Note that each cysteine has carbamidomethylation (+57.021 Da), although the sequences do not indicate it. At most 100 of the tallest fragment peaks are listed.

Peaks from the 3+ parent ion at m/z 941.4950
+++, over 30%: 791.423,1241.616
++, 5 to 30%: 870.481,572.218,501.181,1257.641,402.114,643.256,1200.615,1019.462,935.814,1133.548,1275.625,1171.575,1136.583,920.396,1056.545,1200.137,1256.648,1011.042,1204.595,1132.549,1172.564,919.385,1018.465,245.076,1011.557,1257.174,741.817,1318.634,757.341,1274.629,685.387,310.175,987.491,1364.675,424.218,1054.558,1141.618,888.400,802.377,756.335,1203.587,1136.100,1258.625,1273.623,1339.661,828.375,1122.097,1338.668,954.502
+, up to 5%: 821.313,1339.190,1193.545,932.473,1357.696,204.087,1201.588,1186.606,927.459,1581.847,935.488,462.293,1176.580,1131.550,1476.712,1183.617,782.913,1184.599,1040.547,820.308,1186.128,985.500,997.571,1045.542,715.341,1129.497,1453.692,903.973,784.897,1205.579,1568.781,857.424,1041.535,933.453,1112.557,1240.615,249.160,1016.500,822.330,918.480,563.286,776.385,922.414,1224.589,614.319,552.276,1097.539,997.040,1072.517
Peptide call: RLQSEFPEILRPDPQTISYQNYK - very likely, 90%
Formula: C127H196N34O39 | Monoisotopic mass: 2821.4399 Da | Mass error: +8.2 ppm | Matched intensity: 36% | Cleavages seen: 12 of 22 | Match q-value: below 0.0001 | Source protein: Multiple inositol polyphosphate phosphatase 1 (A0A7M7PZ31)
Explained peaks: {"310.175": "y2+", "424.218": "y3+", "552.276": "y4+", "614.319": "b5+", "685.387": "b11++", "715.341": "y5+", "782.913": "b13-NH3++", "791.423": "b13++", "802.377": "y6+", "903.973": "b15++", "918.480": "y15++", "935.488": "prec-H2O+++", "935.814": "prec-NH3+++", "954.502": "b16++", "987.491": "b8+", "1011.042": "b17++", "1016.500": "y8+", "1045.542": "b18-H2O++", "1054.558": "b18++", "1136.100": "b19++", "1200.137": "b20++", "1204.595": "y20-NH3++", "1224.589": "y10-NH3+", "1241.616": "y10+", "1338.668": "b22++", "1453.692": "y12+", "1581.847": "b13+"}

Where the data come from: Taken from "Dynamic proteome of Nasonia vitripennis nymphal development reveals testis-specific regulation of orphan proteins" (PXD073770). Sample: Nasonia vitripennis. Enzyme: trypsin. Instrument: Q Exactive HF.